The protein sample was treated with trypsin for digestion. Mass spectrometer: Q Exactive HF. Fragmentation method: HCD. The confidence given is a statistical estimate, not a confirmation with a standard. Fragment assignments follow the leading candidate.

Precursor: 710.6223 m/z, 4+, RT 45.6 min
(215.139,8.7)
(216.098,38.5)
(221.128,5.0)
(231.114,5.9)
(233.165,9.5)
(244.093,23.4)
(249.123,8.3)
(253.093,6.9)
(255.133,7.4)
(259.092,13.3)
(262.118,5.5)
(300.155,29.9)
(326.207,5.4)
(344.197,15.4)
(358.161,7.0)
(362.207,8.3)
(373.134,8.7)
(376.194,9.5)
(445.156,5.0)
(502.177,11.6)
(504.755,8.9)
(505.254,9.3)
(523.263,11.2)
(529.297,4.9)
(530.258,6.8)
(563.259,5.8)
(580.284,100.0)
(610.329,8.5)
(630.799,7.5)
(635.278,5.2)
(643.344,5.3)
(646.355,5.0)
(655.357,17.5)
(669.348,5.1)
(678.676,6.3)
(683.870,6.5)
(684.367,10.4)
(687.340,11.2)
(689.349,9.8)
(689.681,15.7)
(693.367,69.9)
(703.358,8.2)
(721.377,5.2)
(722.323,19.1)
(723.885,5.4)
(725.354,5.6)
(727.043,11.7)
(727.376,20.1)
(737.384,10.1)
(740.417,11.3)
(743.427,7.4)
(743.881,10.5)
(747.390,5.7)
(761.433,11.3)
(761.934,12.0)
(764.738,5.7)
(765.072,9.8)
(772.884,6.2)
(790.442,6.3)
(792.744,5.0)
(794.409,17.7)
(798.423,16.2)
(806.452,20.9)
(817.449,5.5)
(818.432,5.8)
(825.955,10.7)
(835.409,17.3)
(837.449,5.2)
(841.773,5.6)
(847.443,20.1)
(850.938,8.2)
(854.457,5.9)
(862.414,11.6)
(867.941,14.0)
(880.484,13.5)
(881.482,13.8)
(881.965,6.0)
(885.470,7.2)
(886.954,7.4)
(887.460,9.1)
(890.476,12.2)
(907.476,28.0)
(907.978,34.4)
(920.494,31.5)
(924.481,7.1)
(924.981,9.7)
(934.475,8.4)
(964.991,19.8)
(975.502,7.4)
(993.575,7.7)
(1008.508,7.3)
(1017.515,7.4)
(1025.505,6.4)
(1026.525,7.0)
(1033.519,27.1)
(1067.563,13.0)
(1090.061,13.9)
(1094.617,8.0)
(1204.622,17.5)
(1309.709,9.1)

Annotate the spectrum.
y3 376.194, y4 523.263, y5 580.284, y6 693.367, y7 806.452, y8 920.494, y9 1067.563, y10 1204.622, y13(2+) 772.884, y14(2+) 850.938, y15(2+) 907.476, y16(2+) 964.991, y17(2+) 1033.519, y17(3+) 689.349, y18(2+) 1090.061, y18(3+) 727.043, y19(3+) 764.738, y20(3+) 798.423, y21(3+) 847.443, b3 300.155, b9 1026.525, b14(2+) 818.432, b15(2+) 886.954, b17(2+) 1017.515, b17(3+) 678.676, y4-18 505.254, y5-17 563.259, b5-18 530.258, b6-18 643.344, b9-18 1008.508, int(TI) 215.139, int(QD-28) 216.098, int(FT-28) 221.128, int(FT-18) 231.114, int(QD) 244.093, int(FT) 249.123, int(HD) 253.093, int(FN) 262.118, int(LFT-18) 344.197, int(LFT) 362.207, y17(3+) 13C 689.681, y18(3+) 13C 727.376, y19(3+) 13C 765.072, b15(2+) 13C 887.460, y15(2+) 13C 907.978

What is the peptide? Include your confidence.
DALFTILHDLRPQDHFNIIGFSNR
Confidence in the match: high

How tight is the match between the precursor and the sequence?
Calculation gives m/z 710.6214, hence an error of +1.2 ppm.

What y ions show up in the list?
y3, y4, y5, y6, y7, y8, y9, y10, y13, y14, y15, y16, y17, y18, y19, y20 and y21.

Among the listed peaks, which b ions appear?
b3, b9, b14, b15 and b17.